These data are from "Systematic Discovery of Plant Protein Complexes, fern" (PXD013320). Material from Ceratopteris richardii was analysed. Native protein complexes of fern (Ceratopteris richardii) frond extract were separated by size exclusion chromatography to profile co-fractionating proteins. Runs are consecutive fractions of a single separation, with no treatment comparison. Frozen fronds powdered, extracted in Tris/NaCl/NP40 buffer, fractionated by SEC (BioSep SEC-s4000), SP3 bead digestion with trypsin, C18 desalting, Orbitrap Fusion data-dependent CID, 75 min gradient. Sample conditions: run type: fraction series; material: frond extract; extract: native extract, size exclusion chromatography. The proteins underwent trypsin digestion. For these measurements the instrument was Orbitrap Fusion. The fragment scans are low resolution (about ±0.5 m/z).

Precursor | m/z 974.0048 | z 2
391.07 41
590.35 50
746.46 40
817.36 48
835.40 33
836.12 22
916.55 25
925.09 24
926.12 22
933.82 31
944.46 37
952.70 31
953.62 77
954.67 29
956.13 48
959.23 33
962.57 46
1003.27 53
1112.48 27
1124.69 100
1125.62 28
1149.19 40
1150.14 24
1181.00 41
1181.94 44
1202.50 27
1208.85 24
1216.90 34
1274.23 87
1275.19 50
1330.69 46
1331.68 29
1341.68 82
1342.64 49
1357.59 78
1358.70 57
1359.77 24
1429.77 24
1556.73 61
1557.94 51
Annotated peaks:
y4+: 391.07
y6+: 590.35
y8+: 746.46
y9+: 817.36
y10+ or a8+: 916.55
b8+: 944.46
y11+: 1003.27
b10-H2O+: 1112.48
y14+: 1341.68
y14+ M+1: 1342.64
b13+: 1357.59
b13+ M+1: 1358.70
b15+: 1556.73
Rank 1: IELSYPQLSVAGVAQPTSS, 90%
Formula: C86H139N21O30
Theoretical neutral mass: 1945.9997 Da
Error: -2.4 ppm
Share of listed intensity explained: 38%
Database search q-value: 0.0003